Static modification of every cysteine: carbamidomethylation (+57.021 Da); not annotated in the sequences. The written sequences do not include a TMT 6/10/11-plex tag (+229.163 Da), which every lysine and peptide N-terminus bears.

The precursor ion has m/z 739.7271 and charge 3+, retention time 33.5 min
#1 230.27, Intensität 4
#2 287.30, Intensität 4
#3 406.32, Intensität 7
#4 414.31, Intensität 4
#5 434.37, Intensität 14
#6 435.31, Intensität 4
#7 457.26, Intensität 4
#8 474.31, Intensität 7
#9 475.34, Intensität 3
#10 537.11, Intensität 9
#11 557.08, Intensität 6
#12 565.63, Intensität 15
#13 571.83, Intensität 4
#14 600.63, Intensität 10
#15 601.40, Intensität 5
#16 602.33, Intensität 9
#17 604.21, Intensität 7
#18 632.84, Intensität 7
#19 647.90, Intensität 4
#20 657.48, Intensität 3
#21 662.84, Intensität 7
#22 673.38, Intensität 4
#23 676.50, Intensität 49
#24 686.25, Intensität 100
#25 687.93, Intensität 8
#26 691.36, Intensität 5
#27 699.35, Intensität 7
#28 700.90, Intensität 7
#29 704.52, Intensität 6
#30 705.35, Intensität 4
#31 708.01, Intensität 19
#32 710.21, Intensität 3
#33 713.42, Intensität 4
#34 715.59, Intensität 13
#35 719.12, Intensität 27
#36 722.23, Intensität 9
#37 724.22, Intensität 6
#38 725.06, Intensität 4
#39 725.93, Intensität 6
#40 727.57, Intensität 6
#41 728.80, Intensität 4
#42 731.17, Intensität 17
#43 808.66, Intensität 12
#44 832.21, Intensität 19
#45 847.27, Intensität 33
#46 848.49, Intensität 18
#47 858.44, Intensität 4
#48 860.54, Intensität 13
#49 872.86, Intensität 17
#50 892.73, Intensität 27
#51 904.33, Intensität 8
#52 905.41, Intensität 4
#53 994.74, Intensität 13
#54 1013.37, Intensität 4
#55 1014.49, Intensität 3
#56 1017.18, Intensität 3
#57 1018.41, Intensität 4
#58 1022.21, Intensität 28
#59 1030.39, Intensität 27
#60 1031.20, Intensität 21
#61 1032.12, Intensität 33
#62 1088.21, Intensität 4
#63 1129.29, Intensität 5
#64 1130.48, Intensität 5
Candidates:
1) GFP[Oxidation]GQDGLAGP[Oxidation]KGAP[Oxidation]GER (moderate)
Fragment ions:
ion	m/z
b1	287.30
a2	406.32
b2	434.37
b2 iso1	435.31
y4	474.31
y4 iso1	475.34
y8^2	537.11
y9^2	565.63
y10^2	600.63
y6	602.33
b4	604.21
y11^2	657.48
y12^2	686.25
b12^2	808.66
b6	847.27
b14^2	872.86
y16^2	892.73
b7	904.33
b7 iso1	905.41
b17^2	1022.21

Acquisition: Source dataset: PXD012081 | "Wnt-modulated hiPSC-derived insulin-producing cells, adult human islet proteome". organism=Homo sapiens. Recorded for this sample: run type: fraction series; material: hiPSC-derived pancreatic endocrine cells and adult pancreatic islets (mixed in TMT pool); extract: basic pH reversed-phase peptide fraction. Protease used: trypsin. The mass spectrometer used was Orbitrap Fusion, with CID as the fragmentation method. Fragments were measured at unit resolution, so match them within 0.5 m/z.